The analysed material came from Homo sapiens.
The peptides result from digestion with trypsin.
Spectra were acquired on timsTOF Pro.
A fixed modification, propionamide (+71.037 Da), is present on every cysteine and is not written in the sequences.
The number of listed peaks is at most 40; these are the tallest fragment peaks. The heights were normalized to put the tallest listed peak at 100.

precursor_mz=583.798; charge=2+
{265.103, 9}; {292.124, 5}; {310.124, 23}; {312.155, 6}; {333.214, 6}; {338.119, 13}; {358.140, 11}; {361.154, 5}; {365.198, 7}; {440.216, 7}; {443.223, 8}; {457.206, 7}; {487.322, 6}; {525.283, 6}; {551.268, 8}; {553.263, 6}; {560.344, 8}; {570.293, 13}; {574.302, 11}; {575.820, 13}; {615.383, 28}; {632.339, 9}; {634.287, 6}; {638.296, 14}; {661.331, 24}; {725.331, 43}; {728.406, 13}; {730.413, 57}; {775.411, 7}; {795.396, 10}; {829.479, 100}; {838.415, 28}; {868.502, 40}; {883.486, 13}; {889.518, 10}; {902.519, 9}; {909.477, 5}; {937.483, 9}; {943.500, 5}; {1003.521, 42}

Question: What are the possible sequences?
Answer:
1. YCVDQNLLK [secure, 99%]

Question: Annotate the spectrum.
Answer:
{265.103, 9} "?"; {292.124, 5} "?"; {310.124, 23} "a2"; {312.155, 6} "?"; {333.214, 6} "?"; {338.119, 13} "b2"; {358.140, 11} "?"; {361.154, 5} "?"; {365.198, 7} "?"; {440.216, 7} "?"; {443.223, 8} "?"; {457.206, 7} "int(VDQN)"; {487.322, 6} "y4"; {525.283, 6} "?"; {551.268, 8} "?"; {553.263, 6} "?"; {560.344, 8} "?"; {570.293, 13} "?"; {574.302, 11} "?"; {575.820, 13} "?"; {615.383, 28} "y5"; {632.339, 9} "?"; {634.287, 6} "?"; {638.296, 14} "?"; {661.331, 24} "?"; {725.331, 43} "?"; {728.406, 13} "?"; {730.413, 57} "y6"; {775.411, 7} "?"; {795.396, 10} "?"; {829.479, 100} "y7"; {838.415, 28} "?"; {868.502, 40} "?"; {883.486, 13} "?"; {889.518, 10} "?"; {902.519, 9} "?"; {909.477, 5} "?"; {937.483, 9} "?"; {943.500, 5} "?"; {1003.521, 42} "y8"

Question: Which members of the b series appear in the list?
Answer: b2.

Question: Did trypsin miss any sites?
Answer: No.

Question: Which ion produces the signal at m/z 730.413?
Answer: m/z 730.413 corresponds to y6, i.e. the last 6 residues (DQNLLK), charge 1+.

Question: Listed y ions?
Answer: y4, y5, y6, y7 and y8.